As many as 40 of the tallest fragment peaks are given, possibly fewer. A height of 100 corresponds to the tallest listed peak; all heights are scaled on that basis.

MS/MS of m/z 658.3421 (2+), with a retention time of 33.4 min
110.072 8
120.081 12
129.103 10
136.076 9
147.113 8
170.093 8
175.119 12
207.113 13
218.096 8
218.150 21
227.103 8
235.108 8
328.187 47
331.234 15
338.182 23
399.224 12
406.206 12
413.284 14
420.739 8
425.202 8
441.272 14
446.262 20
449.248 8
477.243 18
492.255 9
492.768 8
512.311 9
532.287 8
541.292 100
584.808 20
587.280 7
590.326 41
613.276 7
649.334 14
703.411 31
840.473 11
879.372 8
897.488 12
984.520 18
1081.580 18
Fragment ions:
- y1, 175.119
- y4, 406.206
- y5, 477.243
- y6, 590.326
- y7, 703.411
- y8, 840.473
- y8^2+, 420.739
- y9, 897.488
- y9^2+, 449.248
- y10, 984.520
- y10^2+, 492.768
- y11, 1081.580
- y11^2+, 541.292
- y12^2+, 584.808
- b2, 235.108
- b6, 613.276
- y11-H2O^2+, 532.287
- a2, 207.113
- precursor-H2O^2+, 649.334
- int PSGHL, 492.255
- H immonium, 110.072
- F immonium, 120.081
Candidate peptides:
1. FSPSGHLLASGSR, almost certain
Modifications: none; Molecular formula: C57H90N18O18; Monoisotopic mass: 1314.6680 Da; Bond coverage: 10 of 12; Source protein: POC1 centriolar protein homolog A (POC1A, Q8NBT0); Position in protein: 69-81; Species: Homo sapiens; Neutral mass: 1314.670 Da; Residues whose order the peaks leave open: S10-S12

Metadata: Taxon: Homo sapiens. These are HCD spectra.